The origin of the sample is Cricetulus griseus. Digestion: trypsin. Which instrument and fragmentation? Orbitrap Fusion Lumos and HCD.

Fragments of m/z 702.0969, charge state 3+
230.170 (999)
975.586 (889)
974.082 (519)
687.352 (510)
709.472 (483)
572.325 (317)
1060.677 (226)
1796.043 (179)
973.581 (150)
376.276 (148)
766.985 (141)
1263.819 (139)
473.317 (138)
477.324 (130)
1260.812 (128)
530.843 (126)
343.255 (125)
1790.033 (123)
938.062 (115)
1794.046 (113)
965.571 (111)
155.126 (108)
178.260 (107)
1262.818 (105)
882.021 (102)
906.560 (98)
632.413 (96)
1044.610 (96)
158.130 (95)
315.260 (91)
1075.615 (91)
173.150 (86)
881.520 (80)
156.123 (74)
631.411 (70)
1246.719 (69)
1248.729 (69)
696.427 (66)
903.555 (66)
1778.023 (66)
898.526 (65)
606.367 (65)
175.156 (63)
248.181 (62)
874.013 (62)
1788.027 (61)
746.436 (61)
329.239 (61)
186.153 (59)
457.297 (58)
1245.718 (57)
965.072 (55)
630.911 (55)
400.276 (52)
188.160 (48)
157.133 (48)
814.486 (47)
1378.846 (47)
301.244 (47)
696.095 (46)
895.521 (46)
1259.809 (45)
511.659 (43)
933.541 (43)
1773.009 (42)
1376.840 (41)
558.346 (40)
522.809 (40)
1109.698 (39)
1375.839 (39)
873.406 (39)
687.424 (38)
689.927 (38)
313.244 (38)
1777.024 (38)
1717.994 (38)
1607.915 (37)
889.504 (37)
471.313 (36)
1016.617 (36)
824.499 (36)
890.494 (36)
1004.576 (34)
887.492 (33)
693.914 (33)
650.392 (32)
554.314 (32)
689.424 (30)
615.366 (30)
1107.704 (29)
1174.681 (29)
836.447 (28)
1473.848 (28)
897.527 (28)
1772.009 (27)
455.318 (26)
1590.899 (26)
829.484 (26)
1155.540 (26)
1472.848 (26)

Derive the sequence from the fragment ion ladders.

Precursor neutral mass is 2103.269 Da (m/z 702.0969, charge state 3+).

y ions in order from the C-terminus, measured from water plus a proton (19.018):
y1 376.276: +357.258 = K(+229.16)
y2 477.324: +101.048 = T
y3 606.367: +129.043 = E
y5 1060.677: +454.310 = a gap that could be K(+229.16) + P
From the final y ion to the full peptide (MH+): 1043.60 = an open gap

We read the b series from the N-terminus, starting from a proton (1.007):
b1 343.255: +342.248 = L/I with the terminal +229.16
b2 457.297: +114.042 = N
b3 572.325: +115.028 = D
b4 687.352: +115.027 = D
b5 1044.610: +357.258 = K(+229.16)

Reading, N- to C-terminus: [TMT6plex]-LNDDK[TMT6plex][gap 454.310]ETK[TMT6plex] (unresolved stretches are given as masses). I and L are not distinguished.

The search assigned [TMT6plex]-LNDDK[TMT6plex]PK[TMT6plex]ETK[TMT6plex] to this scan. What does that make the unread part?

454.310 Da is PK[TMT6plex], whose residues add up to 454.311.
The whole peptide comes to 2103.271 Da, against 2103.269 measured.

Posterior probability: 99%
Assigned peaks: y1 376.276, y2 477.324, y3 606.367, y5 1060.677, y5^2+ 530.843, y6^2+ 709.472, y7^2+ 766.985, y7^3+ 511.659, y8^2+ 824.499, y9^2+ 881.520, b1 343.255, b2 457.297, b3 572.325, b4 687.352, b5 1044.610, b5^2+ 522.809, b8^2+ 814.486, b3-18 554.314, a1 315.260, a5 1016.617, parent-18^3+ 696.095, parent-17^3+ 696.427, cleaved tag 230.170, y9^2+ 13C 882.021